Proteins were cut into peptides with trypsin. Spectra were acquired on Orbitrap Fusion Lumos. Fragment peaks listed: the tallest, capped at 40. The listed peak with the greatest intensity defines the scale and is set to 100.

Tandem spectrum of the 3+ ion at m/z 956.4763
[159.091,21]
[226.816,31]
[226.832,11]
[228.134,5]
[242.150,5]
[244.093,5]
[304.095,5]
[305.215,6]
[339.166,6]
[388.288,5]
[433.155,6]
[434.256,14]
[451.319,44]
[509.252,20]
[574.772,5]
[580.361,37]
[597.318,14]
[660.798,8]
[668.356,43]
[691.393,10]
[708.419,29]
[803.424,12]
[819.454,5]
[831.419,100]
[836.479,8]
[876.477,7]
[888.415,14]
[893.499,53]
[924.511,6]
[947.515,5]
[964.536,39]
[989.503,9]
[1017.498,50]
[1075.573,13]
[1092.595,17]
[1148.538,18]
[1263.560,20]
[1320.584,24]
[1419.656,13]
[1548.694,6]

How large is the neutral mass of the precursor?
2866.407 Da. Working: subtract the proton mass 1.00728 from the m/z, then multiply by 3.

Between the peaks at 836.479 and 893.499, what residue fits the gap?
With a residue mass of 57.021, glycine (G) matches the gap of 57.020.

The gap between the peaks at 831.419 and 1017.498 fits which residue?
With a residue mass of 186.079, tryptophan (W) matches the gap of 186.079.

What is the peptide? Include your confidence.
{"(+304.21)-EYAYWMDGVENLQAGQQEK(+304.21)": "99%"}

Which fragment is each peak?
immonium W (159.091) | internal-NL (228.134) | internal-LQ (242.150) | internal-EN (244.093) | internal-MDG (304.095) | tag ion (305.215) | internal-WMD (433.155) | b1 (434.256) | y1 (451.319) | y2 (580.361) | b2 (597.318) | b3 (668.356) | y3-NH3 (691.393) | y3 (708.419) | a4 (803.424) | y4-NH3 (819.454) | b4 (831.419) | y4 (836.479) | y5-NH3 (876.477) | y5 (893.499) | y6-NH3 (947.515) | y6 (964.536) | a5 (989.503) | b5 (1017.498) | y7-NH3 (1075.573) | y7 (1092.595) | b6 (1148.538) | b7 (1263.560) | b8 (1320.584) | b9 (1419.656) | b10 (1548.694)